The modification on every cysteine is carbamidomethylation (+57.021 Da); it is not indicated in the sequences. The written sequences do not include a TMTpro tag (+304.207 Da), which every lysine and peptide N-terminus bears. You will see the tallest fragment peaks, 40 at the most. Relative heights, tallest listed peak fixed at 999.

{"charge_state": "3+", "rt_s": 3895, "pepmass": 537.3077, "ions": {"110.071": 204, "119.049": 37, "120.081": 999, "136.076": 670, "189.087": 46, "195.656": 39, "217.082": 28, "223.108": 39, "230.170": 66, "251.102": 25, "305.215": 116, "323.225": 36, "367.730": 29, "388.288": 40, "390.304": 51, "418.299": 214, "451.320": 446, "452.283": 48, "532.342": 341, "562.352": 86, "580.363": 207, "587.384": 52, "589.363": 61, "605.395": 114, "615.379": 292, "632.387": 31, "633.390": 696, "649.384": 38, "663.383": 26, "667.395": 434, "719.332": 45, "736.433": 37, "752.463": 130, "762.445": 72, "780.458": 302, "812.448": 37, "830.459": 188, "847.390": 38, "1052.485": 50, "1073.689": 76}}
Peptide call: INTFYSEK (99%)
Calculated mass: 1608.9009 Da; Intensity explained: 86%; Bonds covered: 7 of 7; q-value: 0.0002; Protein match: Solute carrier family 53 member 1 (Xpr1, A0A8I6GL93)
Explained peaks: 120.081 is Imm-F | 136.076 is Imm-Y | 189.087 is internal SE-CO | 217.082 is internal SE | 223.108 is internal YS-CO | 251.102 is internal YS | 305.215 is cleaved tag | 390.304 is a1 | 418.299 is b1 | 451.320 is y1 | 532.342 is b2 | 562.352 is y2-H2O | 580.363 is y2 | 605.395 is a3 | 615.379 is b3-H2O | 633.390 is b3 | 649.384 is y3-H2O | 667.395 is y3 | 752.463 is a4 | 762.445 is b4-H2O | 780.458 is b4 | 812.448 is y4-H2O | 830.459 is y4

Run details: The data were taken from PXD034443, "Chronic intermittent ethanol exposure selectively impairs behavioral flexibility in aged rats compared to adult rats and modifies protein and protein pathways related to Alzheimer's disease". Sample: Rattus norvegicus. The sample: material: hippocampus; time: young adult (8 weeks old at start); tmt mix: ethanol gavage and water gavage rats; fraction: 11. The peptides come from proteins digested with trypsin. The peptides were measured on Q Exactive HF.